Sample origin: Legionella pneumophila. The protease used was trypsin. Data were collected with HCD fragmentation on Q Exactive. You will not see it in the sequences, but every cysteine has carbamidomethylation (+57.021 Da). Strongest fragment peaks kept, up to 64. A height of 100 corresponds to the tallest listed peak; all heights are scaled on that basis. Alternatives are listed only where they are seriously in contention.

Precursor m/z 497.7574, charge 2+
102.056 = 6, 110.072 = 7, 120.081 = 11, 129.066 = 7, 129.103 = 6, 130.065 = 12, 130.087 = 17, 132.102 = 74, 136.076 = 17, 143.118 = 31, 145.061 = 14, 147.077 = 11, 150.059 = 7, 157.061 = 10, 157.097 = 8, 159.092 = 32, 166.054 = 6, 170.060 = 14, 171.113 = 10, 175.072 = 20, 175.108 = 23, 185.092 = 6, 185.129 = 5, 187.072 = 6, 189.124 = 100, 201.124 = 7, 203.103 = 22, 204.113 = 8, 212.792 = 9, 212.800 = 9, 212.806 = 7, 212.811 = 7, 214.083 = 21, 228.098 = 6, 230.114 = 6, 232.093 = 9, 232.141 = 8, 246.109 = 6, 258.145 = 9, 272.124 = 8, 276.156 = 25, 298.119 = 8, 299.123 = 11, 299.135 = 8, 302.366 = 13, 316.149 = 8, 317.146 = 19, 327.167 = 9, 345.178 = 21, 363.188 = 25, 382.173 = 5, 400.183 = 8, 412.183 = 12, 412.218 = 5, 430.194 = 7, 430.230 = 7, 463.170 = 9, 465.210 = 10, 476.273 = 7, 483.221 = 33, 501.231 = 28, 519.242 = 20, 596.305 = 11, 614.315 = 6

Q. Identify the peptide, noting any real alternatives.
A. TTSSAAISSGL, 99%

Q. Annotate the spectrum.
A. 132.102 -> y1 | 189.124 -> y2 | 276.156 -> y3 | 363.188 -> y4 | 476.273 -> y5 | 203.103 -> b2 | 519.242 -> b6 | 171.113 -> y2-H2O | 258.145 -> y3-H2O | 345.178 -> y4-H2O | 185.092 -> b2-H2O | 272.124 -> b3-H2O | 430.194 -> b5-H2O | 501.231 -> b6-H2O | 614.315 -> b7-H2O | 175.108 -> a2 | 145.061 -> int(SG) | 147.077 -> int(SS-CO) | 157.061 -> int(SS-H2O) | 175.072 -> int(SS) | 185.129 -> int(AI) | 201.124 -> int(IS) | 214.083 -> int(SSG-H2O) | 228.098 -> int(SSA-H2O) | 230.114 -> int(SAA) | 232.093 -> int(SSG) | 246.109 -> int(SSA) | 317.146 -> int(SSAA)

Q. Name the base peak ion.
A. m/z: 189.124 | Ion: y2 | Description: the last 2 residues (GL), charge 1+

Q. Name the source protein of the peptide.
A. Septum site-determining protein MinD (minD, A0A2S6EY78), residues 17 to 27.

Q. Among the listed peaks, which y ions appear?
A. y1, y2, y3, y4 and y5.